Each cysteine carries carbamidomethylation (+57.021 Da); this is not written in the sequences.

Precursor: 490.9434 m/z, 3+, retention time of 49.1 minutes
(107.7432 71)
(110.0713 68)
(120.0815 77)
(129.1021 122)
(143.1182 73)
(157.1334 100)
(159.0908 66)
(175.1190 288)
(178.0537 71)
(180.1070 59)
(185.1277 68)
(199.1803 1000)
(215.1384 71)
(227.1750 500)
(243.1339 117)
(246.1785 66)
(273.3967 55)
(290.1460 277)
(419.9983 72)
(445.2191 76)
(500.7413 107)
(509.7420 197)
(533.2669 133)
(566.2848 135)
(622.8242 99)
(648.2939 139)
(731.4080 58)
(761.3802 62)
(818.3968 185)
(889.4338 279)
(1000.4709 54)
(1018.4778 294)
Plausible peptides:
1. ILLIEAGIDKDDR | almost certain
Calculated mass: 1469.8090 Da; Precursor error: -0.4 ppm; Protein match: Glucose-methanol-choline oxidoreductase N-terminal domain-containing protein (ASPBRDRAFT_134278, A0A1L9U9G4); Protein's organism: Aspergillus brasiliensis; Measured neutral mass: 1469.808 Da; Stretches of unproven order: K10-D11
Labelled peaks: {"y1+": 175.1190, "a2+": 199.1803, "internal-IE-CO": 215.1384, "b2+": 227.1750, "internal-IE": 243.1339, "y2+": 290.1460, "y8++": 445.2191, "y9-H2O++": 500.7413, "y9++": 509.7420, "y4+": 533.2669, "y10++": 566.2848, "y11++": 622.8242, "y5+": 648.2939, "y6+": 761.3802, "y7+": 818.3968, "y8+": 889.4338, "y9-H2O+": 1000.4709, "y9+": 1018.4778}

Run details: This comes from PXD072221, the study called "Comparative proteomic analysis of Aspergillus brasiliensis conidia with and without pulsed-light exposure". Species sampled: Aspergillus brasiliensis CBS 101740. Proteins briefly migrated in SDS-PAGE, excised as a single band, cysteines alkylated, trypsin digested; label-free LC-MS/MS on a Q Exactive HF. The sample: strain: CBS 101740; material: conidia; treatment: untreated control; dose: 0 J/cm2. Digestion protease: trypsin. These spectra were measured on Q Exactive HF.